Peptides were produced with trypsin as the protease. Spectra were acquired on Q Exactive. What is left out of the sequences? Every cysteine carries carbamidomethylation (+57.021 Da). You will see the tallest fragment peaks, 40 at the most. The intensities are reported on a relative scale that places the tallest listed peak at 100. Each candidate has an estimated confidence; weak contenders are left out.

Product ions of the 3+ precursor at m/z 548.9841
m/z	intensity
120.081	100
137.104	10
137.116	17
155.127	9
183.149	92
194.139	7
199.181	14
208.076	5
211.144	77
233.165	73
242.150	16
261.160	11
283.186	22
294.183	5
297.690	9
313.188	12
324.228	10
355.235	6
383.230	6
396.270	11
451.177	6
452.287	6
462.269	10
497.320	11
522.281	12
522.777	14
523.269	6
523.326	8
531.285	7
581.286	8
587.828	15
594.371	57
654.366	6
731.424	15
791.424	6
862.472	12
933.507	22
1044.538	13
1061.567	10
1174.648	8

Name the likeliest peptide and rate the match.
LFPLIQAMHPTLAGK(+8.01) - 0.99

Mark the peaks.
120.08	Imm-F
137.12	y1-H2O
155.13	y1
183.15	int. PL-CO
194.14	y2-H2O
211.14	int. PL
233.17	a2
242.15	int. IQ
261.16	b2
283.19	y3
297.69	y6²⁺
313.19	int. IQA
324.23	int. PLI
355.24	int. LIQ
383.23	int. PTLA
396.27	y4
452.29	int. PLIQ
462.27	y13³⁺
497.32	y5
522.28	y10-H2O²⁺
522.78	y10-NH3²⁺
523.33	int. PLIQA
531.29	y10²⁺
587.83	y11²⁺
594.37	y6
654.37	int. PLIQAM
731.42	y7
862.47	y8
933.51	y9
1044.54	y10-NH3
1061.57	y10
1174.65	y11